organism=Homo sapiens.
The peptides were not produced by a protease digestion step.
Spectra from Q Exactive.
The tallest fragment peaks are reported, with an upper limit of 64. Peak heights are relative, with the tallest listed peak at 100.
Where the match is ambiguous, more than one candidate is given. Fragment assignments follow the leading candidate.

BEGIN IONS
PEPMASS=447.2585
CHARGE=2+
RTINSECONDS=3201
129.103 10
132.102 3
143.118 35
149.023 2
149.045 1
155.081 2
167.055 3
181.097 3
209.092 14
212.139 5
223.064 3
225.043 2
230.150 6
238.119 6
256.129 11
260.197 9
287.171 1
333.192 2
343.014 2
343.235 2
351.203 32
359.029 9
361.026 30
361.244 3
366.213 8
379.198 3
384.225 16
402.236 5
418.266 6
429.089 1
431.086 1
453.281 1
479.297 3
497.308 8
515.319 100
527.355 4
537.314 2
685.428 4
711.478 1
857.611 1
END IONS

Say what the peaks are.
  132.102 y1 +L
  260.197 y2 +K
  361.244 y3 +T
  418.266 y4 +G
  515.319 y5 +P
  685.428 y7 +GL
  209.092 b2 +[Gln->pyro-Glu]-QP
  379.198 b4 +GL
  343.235 y3-18
  497.308 y5-18
  181.097 a2
  238.119 a3
  351.203 a4
  155.081 int PG
  212.139 int TK-18
  230.150 int TK
  256.129 int PGT
  287.171 int GTK
  384.225 int PGTK

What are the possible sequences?
[Gln->pyro-Glu]-QPGLPGTKL
Match probability: 99%
Not ruled out: nothing close